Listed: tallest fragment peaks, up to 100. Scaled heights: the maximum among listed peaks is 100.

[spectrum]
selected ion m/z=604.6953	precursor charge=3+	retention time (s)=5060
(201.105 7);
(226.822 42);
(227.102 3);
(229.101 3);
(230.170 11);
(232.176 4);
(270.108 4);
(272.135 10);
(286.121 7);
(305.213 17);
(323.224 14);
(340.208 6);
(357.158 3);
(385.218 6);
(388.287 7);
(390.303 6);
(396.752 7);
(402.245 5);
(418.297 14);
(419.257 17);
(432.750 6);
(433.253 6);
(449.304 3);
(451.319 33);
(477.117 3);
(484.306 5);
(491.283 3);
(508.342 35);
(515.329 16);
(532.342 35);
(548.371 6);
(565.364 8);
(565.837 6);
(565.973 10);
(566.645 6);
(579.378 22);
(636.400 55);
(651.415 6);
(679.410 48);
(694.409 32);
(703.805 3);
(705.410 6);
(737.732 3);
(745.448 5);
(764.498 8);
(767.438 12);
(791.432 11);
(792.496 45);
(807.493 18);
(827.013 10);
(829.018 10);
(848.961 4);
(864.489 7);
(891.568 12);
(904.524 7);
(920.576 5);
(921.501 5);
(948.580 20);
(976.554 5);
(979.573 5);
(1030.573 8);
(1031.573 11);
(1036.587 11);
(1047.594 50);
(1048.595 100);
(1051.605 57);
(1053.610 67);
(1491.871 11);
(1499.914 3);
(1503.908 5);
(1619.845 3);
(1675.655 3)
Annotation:
mz,ion
636.400,y4
679.410,b3
792.496,b4
508.342,y2
532.342,b2
451.319,y1
579.378,y3
948.580,b6
419.257,b1
305.213,whole tag
767.438,y5
891.568,b5
764.498,a4
864.489,y6
286.121,internal GPM
651.415,a3
433.253,y6^2 isotope
432.750,y6^2
357.158,internal PMGA
Top candidate: (tmtpro)-NIFLVGPMGAGK(tmtpro) (confidence 0.99)
Modifications: a TMTpro tag on the N-terminus and a TMTpro tag on K12
Theoretical neutral mass: 1811.0625 Da
Backbone bonds with an ion: 11 of 11
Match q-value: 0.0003
Residues the ladder does not order: none

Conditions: The proteins were cleaved with trypsin. Measurements were performed with Orbitrap Fusion Lumos as the instrument.